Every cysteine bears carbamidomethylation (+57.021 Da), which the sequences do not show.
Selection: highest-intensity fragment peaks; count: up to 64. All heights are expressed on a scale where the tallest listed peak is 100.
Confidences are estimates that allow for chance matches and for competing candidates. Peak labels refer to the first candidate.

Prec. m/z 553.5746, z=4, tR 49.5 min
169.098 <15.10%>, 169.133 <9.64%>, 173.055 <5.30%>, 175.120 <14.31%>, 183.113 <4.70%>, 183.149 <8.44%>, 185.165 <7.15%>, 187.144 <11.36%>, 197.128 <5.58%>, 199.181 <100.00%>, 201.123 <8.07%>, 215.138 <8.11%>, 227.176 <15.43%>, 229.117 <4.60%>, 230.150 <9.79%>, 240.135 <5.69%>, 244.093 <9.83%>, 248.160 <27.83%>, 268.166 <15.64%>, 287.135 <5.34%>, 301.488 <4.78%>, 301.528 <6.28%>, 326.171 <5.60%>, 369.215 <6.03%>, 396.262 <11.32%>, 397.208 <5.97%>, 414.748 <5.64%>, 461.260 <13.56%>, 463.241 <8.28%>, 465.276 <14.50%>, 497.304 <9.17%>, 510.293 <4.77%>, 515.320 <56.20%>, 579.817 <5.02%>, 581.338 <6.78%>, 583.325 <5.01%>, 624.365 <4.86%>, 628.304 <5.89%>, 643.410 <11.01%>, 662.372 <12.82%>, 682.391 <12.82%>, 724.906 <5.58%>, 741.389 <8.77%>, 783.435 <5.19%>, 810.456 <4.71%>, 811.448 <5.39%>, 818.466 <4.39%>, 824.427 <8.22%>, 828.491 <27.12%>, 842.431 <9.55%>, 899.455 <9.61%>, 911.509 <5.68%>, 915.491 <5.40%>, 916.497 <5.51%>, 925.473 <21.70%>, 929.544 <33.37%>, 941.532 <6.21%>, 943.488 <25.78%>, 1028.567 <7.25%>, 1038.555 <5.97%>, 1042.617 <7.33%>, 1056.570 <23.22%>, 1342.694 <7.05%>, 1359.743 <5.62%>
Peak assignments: y2 (248.160), y5 (515.320), y6 (643.410), y8 (828.491), y8^2 (414.748), y9 (929.544), y9^2 (465.276), y10 (1042.617), y16^3 (581.338), y19^3 (662.372), b2 (227.176), y2-H2O (230.150), y4-NH3^2 (201.123), y5-H2O (497.304), a2 (199.181), internal PA (169.098), internal DG (173.055), internal LT-CO (187.144), internal LT-H2O (197.128), internal LT (215.138), internal ID (229.117), internal DGA (244.093), internal PAV (268.166), internal TGQ (287.135), internal PAVT (369.215), internal KPAV (396.262)
Top hit: LIDGAIRDLTTITGQKPAVTK
How sure: fairly high
Molecular formula: C97H171N27O31 | Mass error: +2.6 ppm | Cleavages seen: 8 of 20 | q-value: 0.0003 | Protein: Large ribosomal subunit protein uL5 (rplE, A0ABY6IA52) | Taxon: Streptomyces peucetius | Residues the ladder does not order: D3-A5, I6-T11, G14-Q15, P17-V19, T20-K21

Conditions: The origin of the sample is Streptomyces peucetius subsp. caesius. Proteins were proteolysed with trypsin. The fragmentation method was HCD, and the measurements were made on Q Exactive HF.